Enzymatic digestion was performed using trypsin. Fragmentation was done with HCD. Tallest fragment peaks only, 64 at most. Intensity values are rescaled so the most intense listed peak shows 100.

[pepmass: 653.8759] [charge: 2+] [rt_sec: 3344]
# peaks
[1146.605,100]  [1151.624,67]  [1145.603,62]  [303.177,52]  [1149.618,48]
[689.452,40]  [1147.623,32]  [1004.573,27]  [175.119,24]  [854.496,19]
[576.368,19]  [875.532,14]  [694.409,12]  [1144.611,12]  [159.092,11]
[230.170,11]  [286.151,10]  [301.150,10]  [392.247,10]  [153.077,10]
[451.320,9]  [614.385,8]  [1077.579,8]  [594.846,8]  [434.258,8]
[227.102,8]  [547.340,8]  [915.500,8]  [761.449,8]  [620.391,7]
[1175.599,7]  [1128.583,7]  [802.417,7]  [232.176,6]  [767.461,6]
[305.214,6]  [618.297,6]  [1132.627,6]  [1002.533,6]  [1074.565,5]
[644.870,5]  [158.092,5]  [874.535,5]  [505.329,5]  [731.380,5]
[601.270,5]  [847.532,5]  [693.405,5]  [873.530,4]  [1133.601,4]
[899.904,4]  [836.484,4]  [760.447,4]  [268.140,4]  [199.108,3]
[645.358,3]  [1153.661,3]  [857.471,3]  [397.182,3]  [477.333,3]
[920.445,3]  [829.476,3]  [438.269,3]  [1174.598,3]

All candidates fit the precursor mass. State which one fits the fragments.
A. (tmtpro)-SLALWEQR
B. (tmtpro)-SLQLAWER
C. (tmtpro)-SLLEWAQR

Answer: A

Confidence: confident, 99%
Ion assignments: [(303.18, "y2"), (689.45, "b4"), (1004.57, "b6"), (175.12, "y1"), (576.37, "b3"), (875.53, "b5"), (159.09, "immonium W"), (286.15, "y2-NH3"), (392.25, "b1"), (915.50, "y7"), (802.42, "y6"), (305.21, "intact tag"), (618.30, "y4"), (1132.63, "b7"), (644.87, "precursor-H2O++"), (158.09, "y1-NH3"), (505.33, "b2"), (731.38, "y5"), (601.27, "y4-NH3"), (847.53, "a5"), (645.36, "precursor-NH3++"), (477.33, "a2")]